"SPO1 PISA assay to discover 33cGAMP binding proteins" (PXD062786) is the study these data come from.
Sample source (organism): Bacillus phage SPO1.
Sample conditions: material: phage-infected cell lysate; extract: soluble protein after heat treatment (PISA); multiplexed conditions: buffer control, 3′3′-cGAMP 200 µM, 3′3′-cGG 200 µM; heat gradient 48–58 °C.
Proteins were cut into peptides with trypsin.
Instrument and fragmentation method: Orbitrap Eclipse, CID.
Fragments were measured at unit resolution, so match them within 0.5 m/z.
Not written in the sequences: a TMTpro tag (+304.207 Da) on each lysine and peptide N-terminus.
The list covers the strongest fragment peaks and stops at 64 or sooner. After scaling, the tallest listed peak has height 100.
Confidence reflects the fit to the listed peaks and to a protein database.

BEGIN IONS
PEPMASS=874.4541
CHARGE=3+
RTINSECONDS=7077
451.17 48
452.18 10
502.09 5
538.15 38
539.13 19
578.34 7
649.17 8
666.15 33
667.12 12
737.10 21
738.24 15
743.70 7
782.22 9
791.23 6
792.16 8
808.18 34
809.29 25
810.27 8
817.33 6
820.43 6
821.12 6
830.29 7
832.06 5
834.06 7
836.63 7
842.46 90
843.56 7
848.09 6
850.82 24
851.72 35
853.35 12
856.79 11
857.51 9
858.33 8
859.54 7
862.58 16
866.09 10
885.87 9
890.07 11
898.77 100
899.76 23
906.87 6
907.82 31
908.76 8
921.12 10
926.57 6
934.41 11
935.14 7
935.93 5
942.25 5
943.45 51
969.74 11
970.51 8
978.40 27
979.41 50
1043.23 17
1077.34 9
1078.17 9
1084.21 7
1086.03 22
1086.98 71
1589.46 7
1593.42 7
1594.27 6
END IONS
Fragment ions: y1 = 451.17; y2 = 538.15; y3 = 666.15; y4 = 737.10; y5 = 808.18; b13(2+) = 850.82; b14(2+) = 907.82; b15(2+) = 943.45; b16(2+) = 978.40; b18(2+) = 1086.03; y3-17 = 649.17; y15(2+) or y6 = 921.12; y1+i = 452.18; y3+i = 667.12
Best hit: DLFTSTNAEDSNTIAAQSK
Posterior probability: 90%
Close rivals: n/a
PTMs: only the fixed ones
Calculated monoisotopic mass: 2620.3477 Da
Mass error: -2.8 ppm
Share of listed intensity explained: 33%
Bond coverage: 6 of 18
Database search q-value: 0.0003
Precursor neutral mass: 2620.340 Da
Residues the ladder does not order: D1-T13